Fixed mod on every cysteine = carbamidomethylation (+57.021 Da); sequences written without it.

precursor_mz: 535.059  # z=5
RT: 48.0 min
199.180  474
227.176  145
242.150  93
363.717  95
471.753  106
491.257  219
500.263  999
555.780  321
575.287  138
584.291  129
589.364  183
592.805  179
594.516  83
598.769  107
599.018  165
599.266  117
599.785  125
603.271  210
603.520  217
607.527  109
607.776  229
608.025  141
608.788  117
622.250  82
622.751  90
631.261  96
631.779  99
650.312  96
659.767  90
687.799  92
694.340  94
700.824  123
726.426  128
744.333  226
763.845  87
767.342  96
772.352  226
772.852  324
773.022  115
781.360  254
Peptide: LIQFHFHW(diox)GSSDGQGSEHTVNKK
Chance of being right: 35%
Annotated peaks: a2 = 199.180, b2 = 227.176, int IQ = 242.150, y6 2+ = 363.717, y8 2+ = 471.753, y9-H2O 2+ = 491.257, y9 2+ = 500.263, y10-NH3 2+ = 555.780, y11-NH3 2+ = 584.291, y5 = 589.364, y11 2+ = 592.805, b9 2+ = 599.785, y12 2+ = 650.312, y6 = 726.426, b12 2+ = 744.333, b13-H2O 2+ = 763.845, b13 2+ = 772.852, y20 3+ = 773.022

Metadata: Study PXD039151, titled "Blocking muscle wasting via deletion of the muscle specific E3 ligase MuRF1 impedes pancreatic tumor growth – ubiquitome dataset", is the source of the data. The sample originates from Mus musculus. The sample: material: tibialis anterior muscle (pooled); extract: diGly (K-ε-GG) ubiquitin remnant peptide enrichment. The proteins underwent trypsin digestion. The measurements used Orbitrap Fusion Lumos as the mass spectrometer and HCD for fragmentation.